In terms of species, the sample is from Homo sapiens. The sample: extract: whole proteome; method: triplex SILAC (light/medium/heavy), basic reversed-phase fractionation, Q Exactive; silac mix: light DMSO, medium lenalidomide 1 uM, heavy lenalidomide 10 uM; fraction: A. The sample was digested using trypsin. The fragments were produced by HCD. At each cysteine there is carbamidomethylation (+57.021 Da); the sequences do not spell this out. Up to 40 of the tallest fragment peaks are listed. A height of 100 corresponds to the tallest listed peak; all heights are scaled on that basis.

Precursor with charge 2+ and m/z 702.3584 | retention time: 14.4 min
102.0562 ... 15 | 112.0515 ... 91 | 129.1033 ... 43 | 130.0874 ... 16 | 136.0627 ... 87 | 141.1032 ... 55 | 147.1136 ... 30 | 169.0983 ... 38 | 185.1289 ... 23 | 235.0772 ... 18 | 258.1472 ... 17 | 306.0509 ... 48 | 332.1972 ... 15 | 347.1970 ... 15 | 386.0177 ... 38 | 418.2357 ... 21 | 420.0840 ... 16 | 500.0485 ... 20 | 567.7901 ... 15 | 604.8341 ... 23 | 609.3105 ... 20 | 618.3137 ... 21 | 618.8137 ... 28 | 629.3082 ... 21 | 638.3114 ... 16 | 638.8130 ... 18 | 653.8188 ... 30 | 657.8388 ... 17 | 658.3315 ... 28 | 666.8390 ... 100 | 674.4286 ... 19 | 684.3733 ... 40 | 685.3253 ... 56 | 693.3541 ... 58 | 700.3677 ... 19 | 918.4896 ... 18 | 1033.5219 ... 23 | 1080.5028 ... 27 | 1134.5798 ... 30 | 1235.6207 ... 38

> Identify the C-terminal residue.
It is lysine (K).

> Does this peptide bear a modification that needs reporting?
Nope.

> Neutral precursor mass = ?
The expression (m/z − 1.00728) × 2 evaluates to 1402.702 Da.

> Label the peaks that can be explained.
102.0562: immonium E; 129.1033: y1-H2O; 130.0874: y1-NH3; 141.1032: a2; 147.1136: y1; 169.0983: b2; 258.1472: y2-H2O; 347.1970: y3; 418.2357: y4; 567.7901: y10²⁺; 609.3105: y11-H2O²⁺; 618.3137: y11²⁺; 618.8137: y11²⁺ 13C; 629.3082: b12²⁺; 657.8388: y12-H2O²⁺; 658.3315: y12-NH3²⁺; 666.8390: y12²⁺; 674.4286: y6; 693.3541: parent-H2O²⁺; 918.4896: y8; 1033.5219: y9; 1134.5798: y10; 1235.6207: y11

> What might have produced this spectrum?
APTTDEDKKAAEK [firm, 99%]